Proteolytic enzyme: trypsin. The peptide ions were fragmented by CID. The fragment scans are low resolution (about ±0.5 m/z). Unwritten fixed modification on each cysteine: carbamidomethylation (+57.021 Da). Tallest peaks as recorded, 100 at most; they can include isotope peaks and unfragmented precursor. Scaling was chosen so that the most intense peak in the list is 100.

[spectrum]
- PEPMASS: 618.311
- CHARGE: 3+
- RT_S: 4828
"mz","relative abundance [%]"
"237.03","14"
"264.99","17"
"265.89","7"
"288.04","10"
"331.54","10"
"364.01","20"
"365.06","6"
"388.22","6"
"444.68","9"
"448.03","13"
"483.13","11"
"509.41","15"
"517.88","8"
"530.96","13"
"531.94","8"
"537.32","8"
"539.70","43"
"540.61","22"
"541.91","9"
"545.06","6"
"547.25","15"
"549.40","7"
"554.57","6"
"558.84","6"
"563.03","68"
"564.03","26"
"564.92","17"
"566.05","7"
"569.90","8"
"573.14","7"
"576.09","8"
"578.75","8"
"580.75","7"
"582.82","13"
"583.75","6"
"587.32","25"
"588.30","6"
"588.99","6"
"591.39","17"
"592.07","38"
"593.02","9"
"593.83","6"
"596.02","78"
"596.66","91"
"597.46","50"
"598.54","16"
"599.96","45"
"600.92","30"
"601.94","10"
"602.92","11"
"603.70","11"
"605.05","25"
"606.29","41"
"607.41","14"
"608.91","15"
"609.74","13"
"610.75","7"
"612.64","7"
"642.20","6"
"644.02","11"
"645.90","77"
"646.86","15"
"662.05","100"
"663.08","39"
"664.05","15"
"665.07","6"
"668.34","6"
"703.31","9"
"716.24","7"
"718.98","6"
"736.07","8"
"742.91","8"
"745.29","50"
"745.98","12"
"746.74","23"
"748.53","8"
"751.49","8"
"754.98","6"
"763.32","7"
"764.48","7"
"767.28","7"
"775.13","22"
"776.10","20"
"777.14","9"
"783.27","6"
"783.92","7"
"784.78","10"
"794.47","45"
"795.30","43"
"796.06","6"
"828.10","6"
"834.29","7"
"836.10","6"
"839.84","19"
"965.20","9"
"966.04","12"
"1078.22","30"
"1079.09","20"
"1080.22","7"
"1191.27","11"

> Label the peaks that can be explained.
288.04 → y2 +LR
448.03 → y3 +C
563.03 → y4 +D
662.05 → y5 +V
331.54 → y5^2+
775.13 → y6 +L
444.68 → y7^2+ +L
745.29 → y12^2+
794.47 → y13^2+ +V
264.99 → b2 +TY
364.01 → b3 +V
836.10 → b7
965.20 → b8 +E
483.13 → b8^2+
1078.22 → b9 +L
539.70 → b9^2+
1191.27 → b10 +L
596.66 → b10^2+
645.90 → b11^2+ +V
703.31 → b12^2+ +D
783.27 → b13^2+ +C
839.84 → b14^2+ +L
545.06 → y4-H2O
718.98 → b6-H2O
365.06 → b3 isotope
564.03 → y4 isotope
663.08 → y5 isotope
1079.09 → b9 isotope

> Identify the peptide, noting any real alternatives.
#1 TYVPEM[Oxidation]VELLVDCLR (prob. 0.99)

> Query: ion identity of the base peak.
mz=662.05; ion=y5; description=the last 5 residues (VDCLR), charge 1+